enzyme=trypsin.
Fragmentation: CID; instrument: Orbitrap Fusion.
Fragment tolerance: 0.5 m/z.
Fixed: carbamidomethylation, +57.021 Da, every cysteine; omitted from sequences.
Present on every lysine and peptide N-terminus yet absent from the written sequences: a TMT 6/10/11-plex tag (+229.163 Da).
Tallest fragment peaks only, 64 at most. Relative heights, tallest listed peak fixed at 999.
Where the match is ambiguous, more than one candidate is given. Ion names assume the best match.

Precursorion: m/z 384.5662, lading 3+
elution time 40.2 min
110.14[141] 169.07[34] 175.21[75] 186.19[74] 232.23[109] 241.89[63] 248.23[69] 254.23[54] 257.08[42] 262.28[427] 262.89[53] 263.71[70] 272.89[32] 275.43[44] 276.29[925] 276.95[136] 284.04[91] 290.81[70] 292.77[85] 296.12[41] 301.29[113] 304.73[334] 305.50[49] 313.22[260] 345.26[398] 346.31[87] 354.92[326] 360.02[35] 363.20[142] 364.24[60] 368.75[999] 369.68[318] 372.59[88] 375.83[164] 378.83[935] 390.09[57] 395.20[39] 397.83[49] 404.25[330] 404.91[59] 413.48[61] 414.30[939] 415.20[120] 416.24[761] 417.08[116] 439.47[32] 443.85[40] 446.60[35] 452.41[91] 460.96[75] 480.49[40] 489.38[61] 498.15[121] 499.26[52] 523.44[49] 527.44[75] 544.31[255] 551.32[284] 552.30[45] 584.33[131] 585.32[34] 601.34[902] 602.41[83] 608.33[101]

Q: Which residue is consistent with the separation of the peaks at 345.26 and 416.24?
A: A gap of 70.98 fits alanine (A), residue mass 71.04.

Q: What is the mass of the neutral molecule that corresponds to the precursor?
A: Take the m/z, subtract 1.00728, multiply what remains by 3, and you get 1150.677 Da.

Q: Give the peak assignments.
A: 175.21 is y(1) +R, 232.23 is y(2) +G, 345.26 is y(3) +L, 416.24 is y(4) +A, 544.31 is y(5) +Q, 601.34 is y(6) +G, 414.30 is b(2) +AL, 551.32 is b(3) +H, 276.29 is b(3)²⁺, 608.33 is b(4) +G, 304.73 is b(4)²⁺, 368.75 is b(5)²⁺ +Q, 404.25 is b(6)²⁺ +A, 489.38 is b(8)²⁺ +LG, 584.33 is y(6)-NH3, 523.44 is a(3), 301.29 is y(6)²⁺ or b(1), 378.83 is parent-H2O³⁺, 110.14 is imm. H, 415.20 is b(2)+i, 417.08 is y(4)+i, 552.30 is b(3)+i, 585.32 is y(6)-NH3+i, 602.41 is y(6)+i

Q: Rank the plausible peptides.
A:
  ALHGQALGR | high, 99%

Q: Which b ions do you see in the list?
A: b2, b3, b4, b5, b6 and b8.

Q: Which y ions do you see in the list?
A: y1, y2, y3, y4, y5 and y6.